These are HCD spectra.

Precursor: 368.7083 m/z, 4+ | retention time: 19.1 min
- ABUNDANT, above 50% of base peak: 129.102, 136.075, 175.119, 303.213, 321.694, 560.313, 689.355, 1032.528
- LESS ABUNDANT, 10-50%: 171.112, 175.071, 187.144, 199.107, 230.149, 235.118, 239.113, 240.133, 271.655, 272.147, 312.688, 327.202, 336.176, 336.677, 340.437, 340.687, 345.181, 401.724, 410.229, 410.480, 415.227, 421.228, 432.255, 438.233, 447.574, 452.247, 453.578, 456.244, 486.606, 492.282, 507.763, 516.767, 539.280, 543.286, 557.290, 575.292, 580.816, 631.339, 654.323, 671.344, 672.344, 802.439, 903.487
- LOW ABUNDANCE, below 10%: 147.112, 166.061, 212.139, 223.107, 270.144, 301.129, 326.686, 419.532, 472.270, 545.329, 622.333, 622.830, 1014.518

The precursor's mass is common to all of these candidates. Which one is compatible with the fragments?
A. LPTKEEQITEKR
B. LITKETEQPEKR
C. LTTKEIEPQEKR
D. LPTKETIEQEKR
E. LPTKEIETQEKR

Final answer: D, LPTKETIEQEKR.

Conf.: 99%
Marked peaks:
| m/z | ion |
|---|---|
| 171.112 | int(PT-CO) |
| 175.119 | y1 |
| 199.107 | int(PT) |
| 212.139 | int(TK-H2O) |
| 230.149 | int(TK) |
| 271.655 | y4-H2O²⁺ |
| 272.147 | y4-NH3²⁺ |
| 303.213 | y2 |
| 326.686 | b6-H2O²⁺ |
| 327.202 | int(PTK) |
| 336.176 | y5-H2O²⁺ |
| 340.437 | y11⁴⁺ |
| 340.687 | y11⁴⁺+i |
| 345.181 | y5²⁺ |
| 401.724 | y6²⁺ |
| 415.227 | y3-NH3 |
| 421.228 | y10³⁺ |
| 432.255 | y3 |
| 452.247 | y7²⁺ |
| 453.578 | y11³⁺ |
| 456.244 | int(PTKE) |
| 507.763 | y8-H2O²⁺ |
| 516.767 | y8²⁺ |
| 543.286 | y4-NH3 |
| 557.290 | int(PTKET) |
| 560.313 | y4 |
| 580.816 | y9²⁺ |
| 622.333 | y10-H2O²⁺ |
| 622.830 | y10-NH3²⁺ |
| 631.339 | y10²⁺ |
| 671.344 | y5-H2O |
| 689.355 | y5 |
| 802.439 | y6 |
| 903.487 | y7 |
| 1014.518 | y8-H2O |
| 1032.528 | y8 |